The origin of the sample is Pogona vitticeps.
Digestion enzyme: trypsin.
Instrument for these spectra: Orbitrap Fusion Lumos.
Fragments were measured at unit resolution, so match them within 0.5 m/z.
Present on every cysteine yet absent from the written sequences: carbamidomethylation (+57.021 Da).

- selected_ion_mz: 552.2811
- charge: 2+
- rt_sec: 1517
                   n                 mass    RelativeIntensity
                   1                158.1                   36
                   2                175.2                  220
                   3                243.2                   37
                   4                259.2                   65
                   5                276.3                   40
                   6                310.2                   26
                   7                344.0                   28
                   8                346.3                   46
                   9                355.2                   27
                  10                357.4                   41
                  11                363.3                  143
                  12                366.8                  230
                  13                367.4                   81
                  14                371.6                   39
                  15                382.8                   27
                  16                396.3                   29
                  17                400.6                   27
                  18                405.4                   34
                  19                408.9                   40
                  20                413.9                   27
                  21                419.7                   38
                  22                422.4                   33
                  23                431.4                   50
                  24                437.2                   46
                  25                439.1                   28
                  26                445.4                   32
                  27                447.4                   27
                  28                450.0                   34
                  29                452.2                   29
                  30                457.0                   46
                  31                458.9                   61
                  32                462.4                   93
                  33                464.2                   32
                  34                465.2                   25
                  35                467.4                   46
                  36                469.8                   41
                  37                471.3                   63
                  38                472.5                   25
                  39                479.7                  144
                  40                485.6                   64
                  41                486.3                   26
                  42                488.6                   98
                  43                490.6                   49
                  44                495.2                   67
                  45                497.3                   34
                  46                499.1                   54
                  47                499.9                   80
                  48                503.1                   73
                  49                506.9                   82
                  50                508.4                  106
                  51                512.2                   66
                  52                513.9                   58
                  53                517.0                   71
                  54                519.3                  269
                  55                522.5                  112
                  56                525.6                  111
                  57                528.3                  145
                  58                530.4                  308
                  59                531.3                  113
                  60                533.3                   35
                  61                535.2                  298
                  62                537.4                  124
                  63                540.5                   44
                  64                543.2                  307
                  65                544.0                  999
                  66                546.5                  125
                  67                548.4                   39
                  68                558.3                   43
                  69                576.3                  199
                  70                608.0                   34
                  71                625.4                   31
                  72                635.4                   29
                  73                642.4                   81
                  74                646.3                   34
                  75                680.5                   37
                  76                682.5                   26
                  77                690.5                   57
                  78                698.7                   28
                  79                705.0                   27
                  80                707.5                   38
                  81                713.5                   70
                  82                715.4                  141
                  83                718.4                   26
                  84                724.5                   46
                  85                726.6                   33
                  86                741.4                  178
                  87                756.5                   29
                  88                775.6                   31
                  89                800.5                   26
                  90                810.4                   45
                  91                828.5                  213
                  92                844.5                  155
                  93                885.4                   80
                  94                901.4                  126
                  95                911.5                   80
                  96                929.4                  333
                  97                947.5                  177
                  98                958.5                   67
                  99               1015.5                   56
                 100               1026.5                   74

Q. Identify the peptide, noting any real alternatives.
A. AGNERNVSTR
Estimated confidence: secure

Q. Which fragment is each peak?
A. [(929.4, "b9"), (543.2, "prec-H2O++"), (366.8, "y6++"), (175.2, "y1"), (828.5, "b8"), (576.3, "y5"), (741.4, "b7"), (844.5, "y7-NH3"), (528.3, "b5"), (363.3, "y3"), (715.4, "y6-NH3"), (901.4, "a9"), (488.6, "y8++"), (462.4, "y4"), (642.4, "b6"), (911.5, "b9-H2O"), (958.5, "y8-NH3"), (1015.5, "y9-NH3"), (346.3, "y3-NH3"), (724.5, "b7-NH3"), (810.4, "b8-H2O"), (558.3, "y5-H2O"), (276.3, "y2"), (243.2, "b3"), (625.4, "b6-NH3"), (355.2, "b4-NH3"), (800.5, "a8")]